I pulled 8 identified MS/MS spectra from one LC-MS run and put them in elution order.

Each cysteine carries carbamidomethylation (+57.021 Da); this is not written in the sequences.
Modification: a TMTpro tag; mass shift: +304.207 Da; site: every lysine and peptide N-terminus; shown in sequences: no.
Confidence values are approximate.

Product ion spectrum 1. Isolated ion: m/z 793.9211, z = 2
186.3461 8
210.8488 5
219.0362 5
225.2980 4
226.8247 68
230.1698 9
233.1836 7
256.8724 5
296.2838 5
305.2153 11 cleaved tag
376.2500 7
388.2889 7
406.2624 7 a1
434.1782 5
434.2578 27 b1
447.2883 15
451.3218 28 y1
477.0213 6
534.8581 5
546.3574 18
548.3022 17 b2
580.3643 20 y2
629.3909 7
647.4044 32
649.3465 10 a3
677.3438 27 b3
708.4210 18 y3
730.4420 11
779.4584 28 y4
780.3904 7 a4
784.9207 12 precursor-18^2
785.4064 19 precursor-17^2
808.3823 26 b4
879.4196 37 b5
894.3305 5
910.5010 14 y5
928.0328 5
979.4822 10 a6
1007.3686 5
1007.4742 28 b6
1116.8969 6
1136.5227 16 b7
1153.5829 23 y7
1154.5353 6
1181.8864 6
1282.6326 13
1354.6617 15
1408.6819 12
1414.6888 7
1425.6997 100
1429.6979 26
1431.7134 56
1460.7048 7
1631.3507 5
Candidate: ENEMAQEK (confidence 99%)
Mass error: +0.6 ppm; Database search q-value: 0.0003

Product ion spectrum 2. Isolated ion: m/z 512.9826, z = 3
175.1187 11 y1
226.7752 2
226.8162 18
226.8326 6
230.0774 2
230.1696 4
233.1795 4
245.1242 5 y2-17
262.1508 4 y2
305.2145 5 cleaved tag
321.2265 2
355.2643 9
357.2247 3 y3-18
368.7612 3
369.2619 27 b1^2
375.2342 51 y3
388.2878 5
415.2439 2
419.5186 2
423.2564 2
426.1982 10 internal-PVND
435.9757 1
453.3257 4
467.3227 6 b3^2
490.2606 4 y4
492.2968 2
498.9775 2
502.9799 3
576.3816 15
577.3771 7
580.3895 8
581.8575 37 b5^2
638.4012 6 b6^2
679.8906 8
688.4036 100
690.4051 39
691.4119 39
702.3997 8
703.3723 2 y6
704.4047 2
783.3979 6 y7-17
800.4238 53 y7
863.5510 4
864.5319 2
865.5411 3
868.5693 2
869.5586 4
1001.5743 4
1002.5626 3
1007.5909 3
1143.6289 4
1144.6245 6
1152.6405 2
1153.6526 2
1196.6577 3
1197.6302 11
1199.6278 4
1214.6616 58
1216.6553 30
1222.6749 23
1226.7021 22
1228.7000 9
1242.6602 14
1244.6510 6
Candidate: KPVNDLSR (confidence 99%)
Mass error: -1.4 ppm; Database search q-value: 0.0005

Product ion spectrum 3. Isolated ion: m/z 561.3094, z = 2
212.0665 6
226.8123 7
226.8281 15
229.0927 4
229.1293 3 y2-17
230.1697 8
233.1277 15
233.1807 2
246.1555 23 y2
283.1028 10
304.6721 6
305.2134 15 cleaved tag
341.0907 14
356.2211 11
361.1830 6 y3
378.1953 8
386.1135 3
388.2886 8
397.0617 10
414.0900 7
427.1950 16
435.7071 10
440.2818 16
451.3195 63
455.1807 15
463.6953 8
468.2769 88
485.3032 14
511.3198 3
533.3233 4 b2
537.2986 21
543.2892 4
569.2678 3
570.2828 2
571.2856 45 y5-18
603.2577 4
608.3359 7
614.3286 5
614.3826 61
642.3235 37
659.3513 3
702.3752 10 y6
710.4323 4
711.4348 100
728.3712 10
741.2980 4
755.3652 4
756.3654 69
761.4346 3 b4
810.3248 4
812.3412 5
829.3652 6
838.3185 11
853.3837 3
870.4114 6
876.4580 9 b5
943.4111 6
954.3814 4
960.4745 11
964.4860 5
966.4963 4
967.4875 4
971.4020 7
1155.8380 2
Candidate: DLIDDAR (confidence 90%)
Mass error: -0.6 ppm; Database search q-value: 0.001

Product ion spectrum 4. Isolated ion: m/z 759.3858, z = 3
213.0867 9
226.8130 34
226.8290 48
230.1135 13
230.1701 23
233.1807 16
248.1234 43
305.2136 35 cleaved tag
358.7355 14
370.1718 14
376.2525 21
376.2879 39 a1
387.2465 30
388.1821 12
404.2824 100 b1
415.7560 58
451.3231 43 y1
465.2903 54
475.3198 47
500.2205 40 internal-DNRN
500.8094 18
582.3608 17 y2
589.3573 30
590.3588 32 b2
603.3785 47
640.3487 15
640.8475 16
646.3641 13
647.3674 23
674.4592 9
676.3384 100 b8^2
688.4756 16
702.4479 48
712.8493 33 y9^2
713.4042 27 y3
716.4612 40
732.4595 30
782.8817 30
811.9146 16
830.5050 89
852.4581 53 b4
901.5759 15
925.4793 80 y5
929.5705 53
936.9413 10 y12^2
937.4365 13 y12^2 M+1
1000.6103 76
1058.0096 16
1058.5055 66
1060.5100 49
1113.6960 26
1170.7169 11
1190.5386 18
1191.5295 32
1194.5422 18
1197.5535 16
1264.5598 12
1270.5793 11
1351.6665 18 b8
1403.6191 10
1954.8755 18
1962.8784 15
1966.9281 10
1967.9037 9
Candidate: VWFDNRNDPDMMK (confidence 99%)
Mass error: -0.8 ppm; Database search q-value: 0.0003

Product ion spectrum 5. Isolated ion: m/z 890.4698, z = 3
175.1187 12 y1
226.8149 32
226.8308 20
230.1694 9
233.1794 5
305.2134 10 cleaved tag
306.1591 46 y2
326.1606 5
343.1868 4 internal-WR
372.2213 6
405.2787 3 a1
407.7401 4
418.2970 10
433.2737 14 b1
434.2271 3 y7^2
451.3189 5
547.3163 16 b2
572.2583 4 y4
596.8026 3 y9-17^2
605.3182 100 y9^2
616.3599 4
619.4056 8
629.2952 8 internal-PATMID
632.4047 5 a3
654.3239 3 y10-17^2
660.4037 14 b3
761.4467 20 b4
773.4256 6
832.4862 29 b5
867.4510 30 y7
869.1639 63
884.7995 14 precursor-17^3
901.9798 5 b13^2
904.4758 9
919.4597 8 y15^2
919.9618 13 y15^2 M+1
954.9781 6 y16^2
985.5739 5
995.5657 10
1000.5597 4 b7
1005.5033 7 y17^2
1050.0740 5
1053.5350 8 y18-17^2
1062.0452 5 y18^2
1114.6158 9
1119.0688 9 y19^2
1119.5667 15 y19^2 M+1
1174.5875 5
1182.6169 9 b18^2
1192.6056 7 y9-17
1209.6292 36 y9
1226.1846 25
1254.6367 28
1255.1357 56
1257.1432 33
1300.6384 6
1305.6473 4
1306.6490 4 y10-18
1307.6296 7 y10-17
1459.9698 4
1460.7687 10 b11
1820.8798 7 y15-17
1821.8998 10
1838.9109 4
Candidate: QNLTAPATMIDWRPVVHEMR (confidence 99%)
Mass error: -1.0 ppm; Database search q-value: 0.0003

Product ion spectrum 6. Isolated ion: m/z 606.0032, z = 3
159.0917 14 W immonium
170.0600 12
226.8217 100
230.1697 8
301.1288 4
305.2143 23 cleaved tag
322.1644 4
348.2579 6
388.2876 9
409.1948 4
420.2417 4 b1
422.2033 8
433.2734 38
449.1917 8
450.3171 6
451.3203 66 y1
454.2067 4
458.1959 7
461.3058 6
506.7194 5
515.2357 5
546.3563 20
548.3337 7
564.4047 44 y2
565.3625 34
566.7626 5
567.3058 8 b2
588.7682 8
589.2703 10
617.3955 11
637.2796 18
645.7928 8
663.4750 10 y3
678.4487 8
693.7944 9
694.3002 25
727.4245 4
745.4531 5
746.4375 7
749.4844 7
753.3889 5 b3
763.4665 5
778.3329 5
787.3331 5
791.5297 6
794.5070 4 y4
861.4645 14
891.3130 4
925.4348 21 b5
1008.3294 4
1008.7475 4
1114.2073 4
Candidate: DFWDGPMVIK (confidence 99%)
Mass error: -0.5 ppm; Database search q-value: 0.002

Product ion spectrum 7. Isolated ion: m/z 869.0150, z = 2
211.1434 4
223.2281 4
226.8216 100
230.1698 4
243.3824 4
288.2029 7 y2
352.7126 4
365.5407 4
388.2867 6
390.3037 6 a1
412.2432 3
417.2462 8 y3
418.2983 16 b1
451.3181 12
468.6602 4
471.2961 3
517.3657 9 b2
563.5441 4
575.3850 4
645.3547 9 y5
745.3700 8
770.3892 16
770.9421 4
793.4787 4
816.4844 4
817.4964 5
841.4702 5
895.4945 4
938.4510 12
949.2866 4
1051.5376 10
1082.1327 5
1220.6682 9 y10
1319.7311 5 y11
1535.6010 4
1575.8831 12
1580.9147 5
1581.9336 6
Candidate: IVPLIHDIDELR (confidence 90%)
Mass error: -0.2 ppm; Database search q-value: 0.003

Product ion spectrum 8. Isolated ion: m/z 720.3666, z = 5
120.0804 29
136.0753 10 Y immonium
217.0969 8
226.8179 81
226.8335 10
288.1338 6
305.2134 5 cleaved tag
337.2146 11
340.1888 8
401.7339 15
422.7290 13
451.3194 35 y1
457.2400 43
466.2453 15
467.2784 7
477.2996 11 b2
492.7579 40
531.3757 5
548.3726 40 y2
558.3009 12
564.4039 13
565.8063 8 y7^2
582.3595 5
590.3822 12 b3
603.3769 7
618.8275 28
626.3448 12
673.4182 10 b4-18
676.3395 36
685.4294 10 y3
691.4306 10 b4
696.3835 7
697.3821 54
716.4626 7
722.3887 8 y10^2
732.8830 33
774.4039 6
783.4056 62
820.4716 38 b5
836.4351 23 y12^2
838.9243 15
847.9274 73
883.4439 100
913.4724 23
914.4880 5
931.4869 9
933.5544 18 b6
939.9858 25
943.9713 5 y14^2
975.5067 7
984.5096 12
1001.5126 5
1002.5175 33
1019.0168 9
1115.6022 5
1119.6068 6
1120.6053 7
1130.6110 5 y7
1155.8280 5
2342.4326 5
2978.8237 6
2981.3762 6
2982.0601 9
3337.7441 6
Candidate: TALTELYGMENPSSQPMAELWMGAHPK (confidence 90%)
Mass error: +0.1 ppm; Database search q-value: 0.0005
Looks chimeric with: FSSAFSALAETLDNQEEREK/4 at m/z 720.88, with b3 = 626.3448 | b4 = 697.3821 | b6 = 931.4869 | b7 = 1002.5175 | b8 = 1115.6022

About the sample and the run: Digestion protease: trypsin. Spectra were acquired on Orbitrap Fusion Lumos.